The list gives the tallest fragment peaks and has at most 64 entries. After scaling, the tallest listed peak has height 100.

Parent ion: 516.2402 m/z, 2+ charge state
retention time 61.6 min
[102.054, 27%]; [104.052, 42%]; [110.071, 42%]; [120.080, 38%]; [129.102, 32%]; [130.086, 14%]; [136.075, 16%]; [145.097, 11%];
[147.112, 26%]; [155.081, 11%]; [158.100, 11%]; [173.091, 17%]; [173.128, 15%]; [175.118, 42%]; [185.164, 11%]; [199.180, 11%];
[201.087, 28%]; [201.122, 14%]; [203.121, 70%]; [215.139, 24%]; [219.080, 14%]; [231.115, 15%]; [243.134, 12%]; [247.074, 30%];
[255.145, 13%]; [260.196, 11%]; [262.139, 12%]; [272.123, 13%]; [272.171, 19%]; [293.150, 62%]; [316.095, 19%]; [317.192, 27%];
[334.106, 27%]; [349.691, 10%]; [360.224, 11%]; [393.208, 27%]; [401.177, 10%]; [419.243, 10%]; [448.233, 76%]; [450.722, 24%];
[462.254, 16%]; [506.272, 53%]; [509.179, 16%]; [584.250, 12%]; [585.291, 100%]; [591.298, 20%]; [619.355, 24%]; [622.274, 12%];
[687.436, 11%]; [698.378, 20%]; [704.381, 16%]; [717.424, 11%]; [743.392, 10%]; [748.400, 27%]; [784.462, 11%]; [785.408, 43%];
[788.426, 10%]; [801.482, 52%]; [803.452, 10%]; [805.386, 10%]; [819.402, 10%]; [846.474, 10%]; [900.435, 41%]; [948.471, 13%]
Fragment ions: 175.118 = y1 +R; 317.192 = y3 +AA; 448.233 = y4 +M; 585.291 = y5 +H; 293.150 = y5++; 698.378 = y6 +L; 349.691 = y6++; 785.408 = y7 +S; 393.208 = y7++; 900.435 = y8 +D; 450.722 = y8++; 247.074 = b2 +MD; 334.106 = b3 +S; 584.250 = b5 +LH; 316.095 = b3-H2O; 219.080 = a2; 173.128 = int SL-CO; 201.122 = int SL; 104.052 = M immonium; 110.071 = H immonium
Candidate sequences:
* MDSLHMAAR (high)
Calculated monoisotopic mass: 1030.4688 Da
Backbone bonds with an ion: 7 of 8
Protein match: Mitofusin-2 (MFN2, O95140)
Order not fixed by the main ion series: none

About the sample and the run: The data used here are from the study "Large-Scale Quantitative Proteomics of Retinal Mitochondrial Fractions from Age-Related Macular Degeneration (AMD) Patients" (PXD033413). Sample species: Homo sapiens. Sample details: material: retinal pigment epithelium, organelle-enriched fraction; clinical group: early AMD (Minnesota Grading System stage 2). Proteolysis was carried out with trypsin. Spectra from Orbitrap Fusion Lumos.